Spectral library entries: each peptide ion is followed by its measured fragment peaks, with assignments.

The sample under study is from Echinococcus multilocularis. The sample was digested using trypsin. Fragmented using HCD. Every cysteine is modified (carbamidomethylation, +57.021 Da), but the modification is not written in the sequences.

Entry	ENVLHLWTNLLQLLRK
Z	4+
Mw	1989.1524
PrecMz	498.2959
Ion m/z|Abundance [%]|annotation
141.102|8|
159.092|51|imm. W
175.119|9|
181.061|19|
183.113|6|
186.124|7|
187.087|8|
198.089|9|
199.072|6|
199.181|7|
200.140|16|y3-17^2+
209.056|11|
216.098|25|a2
223.156|13|int(LH-28)
226.082|21|b2-18
228.135|8|int(NL)
242.150|9|int(LQ)
244.093|6|b2
251.150|38|int(LH)
280.129|19|
288.203|7|
297.156|10|b5^2+
302.650|11|
303.215|10|y2
320.712|14|y5-17^2+
325.151|8|b3-18
329.182|11|int(TNL)
350.219|7|int(VLH)
364.236|10|int(LHL)
385.766|13|y6^2+
393.213|8|
401.287|11|
415.224|9|
416.297|27|y3
433.206|7|
442.307|7|y7^2+
511.333|8|int(QLLR)
512.320|13|
529.387|46|y4
530.272|5|
530.377|12|
547.296|7|
549.854|9|y9^2+
550.358|9|y9^2+ M+1
558.267|27|
575.294|15|b5-18
623.383|5|
639.429|7|
640.417|18|y5-17
642.430|8|
652.317|9|
657.441|100|y5
671.353|15|
688.381|10|b6-18
689.373|5|
699.440|7|y11^2+
765.402|15|
770.527|42|y6
864.470|6|
878.486|7|
883.607|8|y7
978.540|7|
997.648|6|y8
1098.700|6|y9
$$$$
Confidence: 0.99

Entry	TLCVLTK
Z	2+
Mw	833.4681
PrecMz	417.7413
Ion m/z|Abundance [%]|annotation
60.045|5|
69.071|3|
70.066|16|
72.082|22|imm. V
74.061|18|a1
84.045|14|
84.081|17|imm. K-17
86.091|2|
86.097|100|imm. L/I
87.056|3|
88.040|5|
101.071|12|
102.055|5|
104.053|4|
110.072|13|
113.072|2|
120.081|13|
129.066|3|
129.102|20|y1-18
130.086|9|y1-17
133.043|9|imm. C(cam)
136.076|17|
143.118|5|
147.076|2|
147.113|16|y1
157.133|4|
158.092|3|
169.098|2|
169.134|3|
173.129|7|
175.119|15|
183.113|2|
185.128|2|
185.165|3|
187.144|79|a2
191.119|2|
197.129|2|b2-18
199.181|5|
201.123|8|
212.103|4|
215.139|13|b2
218.149|2|
230.151|2|y2-18
232.111|11|int(CV-28)
233.164|2|
240.098|2|
246.156|3|
248.161|14|y2
253.092|2|
260.107|17|int(CV)
274.122|2|int(LC)
288.203|4|
302.638|6|
315.203|4|
324.129|3|
361.245|10|y3
373.190|8|int(LCV)
393.224|5|
408.722|4|
460.312|4|y4
474.236|2|b4
506.306|2|
577.342|3|
620.344|16|y5
$$$$
Confidence: 0.99